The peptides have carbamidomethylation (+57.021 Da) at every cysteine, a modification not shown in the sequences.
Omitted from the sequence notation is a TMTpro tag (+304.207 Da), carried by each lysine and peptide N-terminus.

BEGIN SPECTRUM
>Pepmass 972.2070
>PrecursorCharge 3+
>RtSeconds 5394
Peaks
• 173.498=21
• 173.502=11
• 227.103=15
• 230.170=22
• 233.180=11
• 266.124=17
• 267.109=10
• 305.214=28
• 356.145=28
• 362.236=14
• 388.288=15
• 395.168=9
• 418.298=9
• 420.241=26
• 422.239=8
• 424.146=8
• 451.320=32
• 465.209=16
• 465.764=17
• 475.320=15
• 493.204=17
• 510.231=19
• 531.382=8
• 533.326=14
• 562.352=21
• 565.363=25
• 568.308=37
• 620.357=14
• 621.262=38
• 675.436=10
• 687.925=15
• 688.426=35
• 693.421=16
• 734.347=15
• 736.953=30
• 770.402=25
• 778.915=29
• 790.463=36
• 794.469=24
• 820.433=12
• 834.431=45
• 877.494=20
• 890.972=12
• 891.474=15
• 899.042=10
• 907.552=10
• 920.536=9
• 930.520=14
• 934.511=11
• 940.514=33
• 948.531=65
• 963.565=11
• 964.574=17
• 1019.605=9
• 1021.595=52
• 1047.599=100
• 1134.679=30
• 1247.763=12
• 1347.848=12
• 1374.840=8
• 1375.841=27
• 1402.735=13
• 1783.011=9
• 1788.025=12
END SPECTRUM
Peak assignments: 451.320 y1, 565.363 y2, 693.421 y3, 794.469 y4, 907.552 y5, 964.574 y6, 1021.595 y7, 1134.679 y8, 1247.763 y9, 934.511 y14++, 362.236 b1, 475.320 b2, 562.352 b3, 675.436 b4, 790.463 b5, 877.494 b6, 948.531 b7, 1047.599 b8, 1402.735 b11, 770.402 b12++, 834.431 b13++, 890.972 b14++, 930.520 b7-H2O, 920.536 a7, 1019.605 a8, 227.103 int. PE, 266.124 int. HQ, 267.109 int. EH, 356.145 int. PEE, 395.168 int. EHQ, 493.204 int. PEEH, 621.262 int. PEEHQ, 734.347 int. PEEHQI, 305.214 cleaved tag, 891.474 b14++ iso1
Putative IDs:
- GLSLDSAVPEEHQILGGLTQNK | 0.99
Formula: C115[13C]14H214N30[15N]4O41
Theoretical neutral mass: 2913.6057 Da
Intensity explained: 62%
Bond coverage: 19 of 21
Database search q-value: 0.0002
Protein match: Tryptophan 5-hydroxylase 2 (Tph2, Q8CGU9)
Residues: 17-38
Order not shown by the fragments: P9-E11

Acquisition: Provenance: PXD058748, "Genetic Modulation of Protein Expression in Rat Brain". Species sampled: Rattus norvegicus. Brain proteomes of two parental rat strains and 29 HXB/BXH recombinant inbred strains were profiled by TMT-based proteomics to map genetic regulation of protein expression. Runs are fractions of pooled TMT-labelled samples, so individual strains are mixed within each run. The sample: material: whole brain. Protease: trypsin. Recorded with HCD fragmentation (instrument: Orbitrap Fusion).